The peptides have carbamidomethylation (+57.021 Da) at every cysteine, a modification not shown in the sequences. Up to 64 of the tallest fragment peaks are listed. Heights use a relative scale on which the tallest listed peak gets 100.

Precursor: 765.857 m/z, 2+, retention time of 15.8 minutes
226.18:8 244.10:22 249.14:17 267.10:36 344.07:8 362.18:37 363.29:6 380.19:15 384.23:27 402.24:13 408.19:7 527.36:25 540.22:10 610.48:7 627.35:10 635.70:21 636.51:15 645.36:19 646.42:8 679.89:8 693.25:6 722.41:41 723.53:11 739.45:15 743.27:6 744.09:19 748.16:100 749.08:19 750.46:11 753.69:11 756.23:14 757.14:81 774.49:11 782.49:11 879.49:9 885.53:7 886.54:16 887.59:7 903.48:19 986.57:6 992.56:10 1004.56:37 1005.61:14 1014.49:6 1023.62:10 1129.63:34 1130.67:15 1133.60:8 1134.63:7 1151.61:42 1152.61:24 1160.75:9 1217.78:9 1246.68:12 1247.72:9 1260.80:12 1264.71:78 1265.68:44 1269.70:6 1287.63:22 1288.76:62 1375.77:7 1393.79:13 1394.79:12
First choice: HELFTEEGADGTPK
ID confidence: 99%
Mods: none
Intensity explained: 63%
Protein match: PROP1-like PPR domain-containing protein (TB927.1.2990, Q4GYS4)
Protein positions: 698-711
Measured neutral mass: 1529.699 Da
Order taken from the database: G8-A9, G11-T12, P13-K14
Peak annotations:
m/z 757.14: prec-H2O++
m/z 1264.71: y12
m/z 1265.68: y12 isotope
m/z 1151.61: y11
m/z 1004.56: y10
m/z 362.18: b3-H2O
m/z 267.10: b2
m/z 1129.63: b10
m/z 384.23: y4-H2O
m/z 527.36: b4
m/z 1152.61: y11 isotope
m/z 244.10: y2
m/z 1287.63: b12
m/z 645.36: y7
m/z 903.48: y9
m/z 249.14: b2-H2O
m/z 886.54: b7
m/z 1130.67: b10 isotope
m/z 380.19: b3
m/z 739.45: b6-H2O
m/z 1005.61: y10 isotope
m/z 402.24: y4
m/z 1393.79: y13
m/z 1394.79: y13 isotope
m/z 1246.68: y12-H2O
m/z 774.49: y8
m/z 627.35: y7-H2O
m/z 1247.72: y12-H2O isotope
m/z 646.42: y7 isotope
m/z 226.18: y2-H2O
m/z 1133.60: y11-H2O
m/z 885.53: y9-H2O
m/z 610.48: b5-H2O
m/z 887.59: b7 isotope
m/z 1375.77: y13-H2O
m/z 1014.49: b9
m/z 1269.70: b12-H2O

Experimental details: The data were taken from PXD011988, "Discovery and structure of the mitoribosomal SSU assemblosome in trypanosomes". The sample was obtained from Trypanosoma brucei brucei TREU927. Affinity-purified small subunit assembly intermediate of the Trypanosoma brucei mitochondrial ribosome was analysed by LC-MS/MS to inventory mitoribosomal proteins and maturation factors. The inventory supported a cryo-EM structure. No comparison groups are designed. Proteins were proteolysed with trypsin. The data come from LTQ Orbitrap Elite. Expect fragment mass errors of up to 0.5 m/z.